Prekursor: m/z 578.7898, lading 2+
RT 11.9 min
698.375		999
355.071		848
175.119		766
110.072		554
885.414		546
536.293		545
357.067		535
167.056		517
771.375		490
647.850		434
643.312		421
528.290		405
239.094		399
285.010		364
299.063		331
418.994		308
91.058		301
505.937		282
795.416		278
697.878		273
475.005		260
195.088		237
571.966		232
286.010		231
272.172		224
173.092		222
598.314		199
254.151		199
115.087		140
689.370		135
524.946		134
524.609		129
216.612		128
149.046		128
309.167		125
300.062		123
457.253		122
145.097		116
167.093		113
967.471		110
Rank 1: ATVNGADAGQPR (0.99)
Formula: C46H77N17O18
Theoretical neutral mass: 1155.5632 Da
Precursor mass error: +1.6 ppm
Explained intensity: 27%
Backbone bonds with an ion: 7 of 11
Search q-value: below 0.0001
Species: Frankia alni
Order taken from the database: A1-T2, V3-N4, G5-A6, G9-Q10
Peak annotations: a2 (145.097) | b2 (173.092) | y1 (175.119) | b3-H2O (254.151) | y2 (272.172) | y4 (457.253) | y5 (528.290) | y6 (643.312) | y8 (771.375) | b10 (885.414)

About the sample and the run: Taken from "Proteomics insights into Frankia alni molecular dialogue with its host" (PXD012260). Origin (species): Frankia alni ACN14a. Sample details: strain: ACN14a. Proteins were subjected to digestion with trypsin. Tandem mass spectra were obtained on Q Exactive.